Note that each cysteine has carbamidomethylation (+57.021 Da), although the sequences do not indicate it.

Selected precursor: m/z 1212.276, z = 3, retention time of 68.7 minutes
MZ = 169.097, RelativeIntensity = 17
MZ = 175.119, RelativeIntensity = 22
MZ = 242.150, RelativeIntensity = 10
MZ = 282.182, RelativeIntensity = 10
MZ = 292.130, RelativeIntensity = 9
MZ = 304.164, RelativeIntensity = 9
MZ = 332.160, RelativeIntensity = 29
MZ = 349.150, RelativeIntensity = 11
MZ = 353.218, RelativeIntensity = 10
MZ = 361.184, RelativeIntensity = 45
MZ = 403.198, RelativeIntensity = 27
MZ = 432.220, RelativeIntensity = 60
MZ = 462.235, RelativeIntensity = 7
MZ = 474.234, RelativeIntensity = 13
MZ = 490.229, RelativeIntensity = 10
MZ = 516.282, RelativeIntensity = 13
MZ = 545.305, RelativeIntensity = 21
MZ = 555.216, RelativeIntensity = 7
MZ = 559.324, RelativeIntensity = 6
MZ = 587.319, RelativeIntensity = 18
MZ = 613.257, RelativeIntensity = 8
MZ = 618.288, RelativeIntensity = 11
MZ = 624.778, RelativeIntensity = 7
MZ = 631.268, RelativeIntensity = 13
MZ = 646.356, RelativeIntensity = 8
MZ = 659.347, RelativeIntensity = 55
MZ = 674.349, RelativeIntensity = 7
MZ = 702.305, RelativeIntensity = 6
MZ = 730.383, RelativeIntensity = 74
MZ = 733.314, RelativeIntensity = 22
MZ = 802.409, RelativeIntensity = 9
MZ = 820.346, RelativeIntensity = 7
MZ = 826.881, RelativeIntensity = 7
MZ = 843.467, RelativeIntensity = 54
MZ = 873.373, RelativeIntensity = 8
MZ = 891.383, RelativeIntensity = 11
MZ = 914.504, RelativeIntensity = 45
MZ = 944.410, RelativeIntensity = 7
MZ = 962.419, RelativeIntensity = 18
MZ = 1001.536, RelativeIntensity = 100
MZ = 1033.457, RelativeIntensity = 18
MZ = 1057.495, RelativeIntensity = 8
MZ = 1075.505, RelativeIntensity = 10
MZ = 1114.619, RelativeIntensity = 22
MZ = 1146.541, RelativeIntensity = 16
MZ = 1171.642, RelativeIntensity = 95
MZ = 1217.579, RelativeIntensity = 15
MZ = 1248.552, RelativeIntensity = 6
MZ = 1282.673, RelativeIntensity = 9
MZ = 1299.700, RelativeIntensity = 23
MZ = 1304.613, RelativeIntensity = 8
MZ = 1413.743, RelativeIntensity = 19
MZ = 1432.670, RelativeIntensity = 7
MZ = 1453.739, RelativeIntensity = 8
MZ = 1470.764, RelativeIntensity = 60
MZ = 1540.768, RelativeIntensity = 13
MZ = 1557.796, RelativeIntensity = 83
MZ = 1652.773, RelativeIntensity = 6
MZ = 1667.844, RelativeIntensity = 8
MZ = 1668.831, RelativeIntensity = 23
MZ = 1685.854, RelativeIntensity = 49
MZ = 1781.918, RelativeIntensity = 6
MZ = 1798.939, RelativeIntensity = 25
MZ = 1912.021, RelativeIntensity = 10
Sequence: ALPAYASGADSAAASAGYQLLQSGNQGLSALANIAGER
Estimated probability: 0.99
Next best: none found
Mods: none
Chemical formula: C155H248N46O55
Calculated monoisotopic mass: 3633.8023 Da
Cleavages seen: 30 of 37
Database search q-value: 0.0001
Residues the ladder does not order: A1-P3, G8-A9, D10-A12, A16-G17, Y18-Q19
Peak identities: internal PA at 169.097, y1 at 175.119, internal QL at 242.150, b3 at 282.182, internal YQ at 292.130, y2 at 304.164, internal PAY at 332.160, internal GYQ at 349.150, b4 at 353.218, y3 at 361.184, internal PAYA at 403.198, y4 at 432.220, internal GYQL at 462.235, internal PAYAS at 490.229, b5 at 516.282, y5 at 545.305, a6 at 559.324, b6 at 587.319, a7 at 646.356, y6 at 659.347, b7 at 674.349, y7 at 730.383, b9 at 802.409, y8 at 843.467, y9 at 914.504, y10 at 1001.536, b12-H2O at 1057.495, b12 at 1075.505, y11 at 1114.619, b13 at 1146.541, y12 at 1171.642, b14 at 1217.579, y13-NH3 at 1282.673, y13 at 1299.700, b15 at 1304.613, y14 at 1413.743, b17 at 1432.670, y15-NH3 at 1453.739, y15 at 1470.764, y16-NH3 at 1540.768, y16 at 1557.796, y17-H2O at 1667.844, y17-NH3 at 1668.831, y17 at 1685.854, y18-NH3 at 1781.918, y18 at 1798.939, y19 at 1912.021

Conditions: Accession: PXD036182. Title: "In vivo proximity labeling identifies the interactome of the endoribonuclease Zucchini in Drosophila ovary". The biological material was derived from Drosophila melanogaster. Conditions of this sample: material: ovary; genotype: transgenic Zucchini-TurboID; treatment: bait: Zucchini-TurboID; extract: streptavidin-enriched biotinylated peptides. The digest was prepared with trypsin. Note that the data were acquired on Orbitrap Eclipse with HCD fragmentation.